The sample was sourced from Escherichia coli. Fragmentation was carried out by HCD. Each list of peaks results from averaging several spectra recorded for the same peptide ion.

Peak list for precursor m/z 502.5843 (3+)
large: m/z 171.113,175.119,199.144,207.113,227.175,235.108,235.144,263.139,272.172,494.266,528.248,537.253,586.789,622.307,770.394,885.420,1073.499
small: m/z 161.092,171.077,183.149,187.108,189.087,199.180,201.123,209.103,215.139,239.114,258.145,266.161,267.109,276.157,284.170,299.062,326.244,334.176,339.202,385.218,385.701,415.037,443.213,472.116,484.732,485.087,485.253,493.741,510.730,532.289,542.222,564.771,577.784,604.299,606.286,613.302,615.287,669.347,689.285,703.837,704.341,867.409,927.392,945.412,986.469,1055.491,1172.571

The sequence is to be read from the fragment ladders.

Precursor (3+) at m/z 502.5843: neutral mass 1504.731 Da.

We read the y series from the C-terminus, starting from water plus a proton (19.018):
y2 284.170: +265.152 = possibly H + K
y3 385.218: +101.048 = T
y4 532.289: +147.071 = F
y5 669.347: +137.058 = H
y6 770.394: +101.047 = T
y7 885.420: +115.026 = D
y8 986.469: +101.049 = T
y9 1073.499: +87.030 = S
y10 1172.571: +99.072 = V
Interval from the last y ion to the full peptide (MH+): 333.17 = possibly F + W

b ions: N-terminus first, starting mass one proton (1.007):
b2 263.139: +262.132 = possibly V + Y
b3 334.176: +71.037 = A

Together the steps give <gap 262.132>AVSTDTHFT<gap 265.152>, with each open stretch written as its mass.

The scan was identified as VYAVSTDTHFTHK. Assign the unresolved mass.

VY accounts for the 262.132 gap (calc. 262.132).
HK accounts for the 265.152 gap (calc. 265.154).
Its calculated mass is 1504.731 Da, and the precursor gives 1504.731.

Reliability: 0.99
Fragment annotation: 235.144 a2, 1073.499 y9, 537.253 y9^2+, 622.307 y11^2+, 263.139 b2, 586.789 y10^2+, 235.108 int YA, 171.113 int AV, 528.248 y9-18^2+, 770.394 y6, 207.113 int YA-28, 885.420 y7, 334.176 b3, 669.347 y5, 493.741 y8^2+, 986.469 y8, 532.289 y4, 284.170 y2, 613.302 y11-18^2+, 577.784 y10-18^2+, 385.218 y3, 1055.491 y9-18, 258.145 int AVS, 704.341 y12^2+ isotope, 187.108 int VS, 703.837 y12^2+, 484.732 y8-18^2+, 239.114 int TH, 161.092 int ST-28, 1172.571 y10, 171.077 int ST-18, 266.161 y2-18, 189.087 int ST, 385.701 y6^2+, 443.213 y7^2+, 867.409 y7-18